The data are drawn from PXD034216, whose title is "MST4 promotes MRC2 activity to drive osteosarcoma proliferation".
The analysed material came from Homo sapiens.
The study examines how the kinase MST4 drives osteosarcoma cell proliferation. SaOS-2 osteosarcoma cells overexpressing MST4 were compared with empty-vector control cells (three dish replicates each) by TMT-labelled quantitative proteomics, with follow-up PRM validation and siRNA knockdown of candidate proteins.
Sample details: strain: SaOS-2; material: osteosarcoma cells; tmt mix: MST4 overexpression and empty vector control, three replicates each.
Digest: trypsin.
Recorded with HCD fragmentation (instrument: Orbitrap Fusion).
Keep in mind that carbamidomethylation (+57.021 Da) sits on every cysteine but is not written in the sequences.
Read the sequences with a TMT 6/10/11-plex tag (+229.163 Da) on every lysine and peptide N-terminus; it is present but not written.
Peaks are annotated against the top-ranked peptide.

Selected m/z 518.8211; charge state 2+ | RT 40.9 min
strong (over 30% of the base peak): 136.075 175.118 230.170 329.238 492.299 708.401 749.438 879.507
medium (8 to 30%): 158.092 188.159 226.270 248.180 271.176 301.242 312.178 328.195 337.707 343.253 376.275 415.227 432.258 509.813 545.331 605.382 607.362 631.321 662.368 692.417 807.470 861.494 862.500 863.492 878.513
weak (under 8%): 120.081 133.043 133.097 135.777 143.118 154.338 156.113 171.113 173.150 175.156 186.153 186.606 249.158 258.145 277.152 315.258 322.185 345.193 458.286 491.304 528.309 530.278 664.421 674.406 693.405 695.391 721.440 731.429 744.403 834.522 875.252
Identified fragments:
| m/z | ion |
|---|---|
| 175.118 | y(1) |
| 432.258 | y(4) |
| 545.331 | y(5) |
| 708.401 | y(6) |
| 329.238 | b(1) |
| 492.299 | b(2) |
| 605.382 | b(3) |
| 692.417 | b(4) |
| 749.438 | b(5) |
| 158.092 | y(1)-17 |
| 271.176 | y(2)-17 |
| 328.195 | y(3)-17 |
| 415.227 | y(4)-17 |
| 528.309 | y(5)-17 |
| 674.406 | b(4)-18 |
| 731.429 | b(5)-18 |
| 301.242 | a(1) |
| 664.421 | a(4) |
| 721.440 | a(5) |
| 509.813 | precursor-18(2+) |
| 143.118 | internal GL-28 |
| 171.113 | internal GL |
| 249.158 | internal YL-28 |
| 258.145 | internal LSG |
| 277.152 | internal YL |
| 136.075 | imm. Y |
| 230.170 | whole tag |
Assignment: VYLSGLR (confidence 0.99)
Modified residues: only the fixed ones | Formula: C45[13C]4H82N11[15N]O12 | Theoretical neutral mass: 1035.6280 Da | Mass error: -0.3 ppm | Share of listed intensity explained: 62% | Bond coverage: 6 of 6 | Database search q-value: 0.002 | Observed mass: 1035.628 Da | Stretches of unproven order: none